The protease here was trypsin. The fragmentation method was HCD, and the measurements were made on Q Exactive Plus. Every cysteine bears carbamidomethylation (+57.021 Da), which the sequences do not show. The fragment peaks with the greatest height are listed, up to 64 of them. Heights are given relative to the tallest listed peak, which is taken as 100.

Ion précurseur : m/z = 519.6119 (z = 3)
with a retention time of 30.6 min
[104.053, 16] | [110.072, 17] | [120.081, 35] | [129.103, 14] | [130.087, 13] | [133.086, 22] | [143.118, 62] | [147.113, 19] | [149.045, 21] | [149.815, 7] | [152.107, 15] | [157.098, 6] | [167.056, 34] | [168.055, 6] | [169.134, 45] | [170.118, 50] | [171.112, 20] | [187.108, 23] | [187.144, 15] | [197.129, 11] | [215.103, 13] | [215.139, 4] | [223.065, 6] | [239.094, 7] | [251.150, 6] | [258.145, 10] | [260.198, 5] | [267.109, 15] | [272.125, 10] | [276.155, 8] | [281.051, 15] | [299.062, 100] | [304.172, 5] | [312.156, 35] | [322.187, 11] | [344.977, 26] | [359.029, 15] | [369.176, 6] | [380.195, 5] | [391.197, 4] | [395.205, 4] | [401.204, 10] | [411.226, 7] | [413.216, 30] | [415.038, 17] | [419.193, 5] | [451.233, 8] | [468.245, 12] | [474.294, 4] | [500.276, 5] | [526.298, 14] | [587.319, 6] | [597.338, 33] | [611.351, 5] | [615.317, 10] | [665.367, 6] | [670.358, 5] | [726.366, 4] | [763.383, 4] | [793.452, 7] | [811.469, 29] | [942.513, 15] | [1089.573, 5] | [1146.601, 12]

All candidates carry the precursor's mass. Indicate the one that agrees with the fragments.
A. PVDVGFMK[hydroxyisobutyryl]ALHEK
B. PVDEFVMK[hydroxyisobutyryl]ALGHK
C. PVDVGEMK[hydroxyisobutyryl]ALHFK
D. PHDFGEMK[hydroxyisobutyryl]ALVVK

The answer is A.

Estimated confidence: very likely
Explained peaks: a2 = 169.13, b3 = 312.16, imm. F = 120.08, y5 = 597.34, y3 = 413.22, y6 = 811.47, y1 = 147.11, imm. H = 110.07, imm. M = 104.05, y7 = 942.51, y1-H2O = 129.10, y4 = 526.30, y1-NH3 = 130.09, b5 = 468.25, y9 = 1146.60, b2 = 197.13, int(ALH) = 322.19, int(DVG) = 272.13, y2-H2O = 258.15, b6 = 615.32, y2 = 276.16, int(ALHE) = 451.23, y6-H2O = 793.45, b4 = 411.23, a6 = 587.32, int(LHE) = 380.20, y8 = 1089.57, int(DVGF) = 419.19, y3-H2O = 395.21